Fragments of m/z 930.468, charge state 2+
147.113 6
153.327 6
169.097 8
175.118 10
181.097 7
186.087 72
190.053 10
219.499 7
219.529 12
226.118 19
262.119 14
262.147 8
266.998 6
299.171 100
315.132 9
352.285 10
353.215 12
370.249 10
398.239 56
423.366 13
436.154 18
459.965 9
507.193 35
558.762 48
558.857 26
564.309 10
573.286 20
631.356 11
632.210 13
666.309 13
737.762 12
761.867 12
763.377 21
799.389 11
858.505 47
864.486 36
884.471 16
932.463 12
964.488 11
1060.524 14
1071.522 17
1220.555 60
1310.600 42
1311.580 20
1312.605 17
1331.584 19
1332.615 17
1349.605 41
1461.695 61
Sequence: ANLVIQC[+57.0215]ENWWNLAK via the M+1 peak
Chance of being right: 90%
Modifications: carbamidomethylation on C7
Formula: C84H127N23O23S
Theoretical neutral mass: 1857.9196 Da
Bonds covered: 7 of 14
Protein match: Exportin-4 (XPO4, Q9C0E2)
Location: 717-731
Organism: Homo sapiens
Marked peaks: y1 = 147.11 | b2 = 186.09 | b3 = 299.17 | b4 = 398.24 | y5 = 631.36 | y8 = 1060.52 | y9 = 1220.56 | y10-NH3 = 1331.58 | y11 = 1461.70

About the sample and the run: The material is from Homo sapiens. The sample: strain: NB4; material: cells; medium: RPMI-1640; method: label-free nanoLC-MS/MS, Q Exactive, Top10 HCD. Enzyme: trypsin. Fragmented using HCD.